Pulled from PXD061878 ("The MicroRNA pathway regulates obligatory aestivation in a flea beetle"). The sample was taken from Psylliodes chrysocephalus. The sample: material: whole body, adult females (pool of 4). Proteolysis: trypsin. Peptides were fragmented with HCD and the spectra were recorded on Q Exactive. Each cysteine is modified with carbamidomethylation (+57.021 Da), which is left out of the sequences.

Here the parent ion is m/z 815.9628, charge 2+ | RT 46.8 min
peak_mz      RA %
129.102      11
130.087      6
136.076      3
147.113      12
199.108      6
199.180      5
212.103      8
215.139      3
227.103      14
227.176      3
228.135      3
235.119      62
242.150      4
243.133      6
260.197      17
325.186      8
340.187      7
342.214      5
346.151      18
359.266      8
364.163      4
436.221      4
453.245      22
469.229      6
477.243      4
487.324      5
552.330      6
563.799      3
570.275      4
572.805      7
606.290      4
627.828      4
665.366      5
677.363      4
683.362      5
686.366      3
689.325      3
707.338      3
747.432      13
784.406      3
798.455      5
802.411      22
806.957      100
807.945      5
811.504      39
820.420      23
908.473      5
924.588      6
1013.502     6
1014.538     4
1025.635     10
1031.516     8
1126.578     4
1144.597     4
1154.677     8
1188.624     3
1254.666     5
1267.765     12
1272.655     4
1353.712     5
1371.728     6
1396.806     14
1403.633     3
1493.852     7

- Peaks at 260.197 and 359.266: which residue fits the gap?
  A residue mass of 99.068, that of valine (V), matches the observed gap of 99.069.

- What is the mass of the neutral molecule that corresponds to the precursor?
  That works out to 1629.911 Da: (m/z − 1.00728) × 2.

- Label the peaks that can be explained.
  p-H2O^2+: 806.957
b2: 235.119
y7: 811.504
b7: 820.420
b7-H2O: 802.411
internal-PNLQ: 453.245
b3-H2O: 346.151
y2: 260.197
y12: 1396.806
internal-PE: 227.103
y13^2+: 747.432
y11: 1267.765
y1: 147.113
y1-H2O: 129.102
y9: 1025.635
y3: 359.266
b9: 1031.516
y10: 1154.677
internal-IPN: 325.186
internal-PN: 212.103
y13: 1493.852
b10^2+: 572.805
internal-PEL: 340.187
internal-PE-CO: 199.108
y8: 924.588
b12: 1371.728
internal-PELE: 469.229
y1-NH3: 130.087
internal-EL: 243.133
b9-H2O: 1013.502
y4: 487.324
internal-PELETI: 683.362
b12-H2O: 1353.712
b10: 1144.597
b5: 606.290
b4: 477.243
b12-H2O^2+: 677.363
b11: 1272.655
internal-PELET: 570.275
b11-H2O^2+: 627.828
internal-LQ: 242.150
b3: 364.163
internal-TI: 215.139
b10-H2O^2+: 563.799
b6-H2O: 689.325
b6: 707.338
b12^2+: 686.366
internal-NL: 228.135

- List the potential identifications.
  HPELETIPNLQVIK
Probability correct: 99%

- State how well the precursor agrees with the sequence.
  A theoretical m/z of 815.9618 puts the error at +1.3 ppm.

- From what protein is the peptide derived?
  Plectin/eS10 N-terminal domain-containing protein (PSYICH_LOCUS13341, A0A9P0GLL9), residues 32 to 45.

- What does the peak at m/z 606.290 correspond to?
  The ion b5 gives the peak at m/z 606.290; it corresponds to the first 5 residues (HPELE), charge 1+.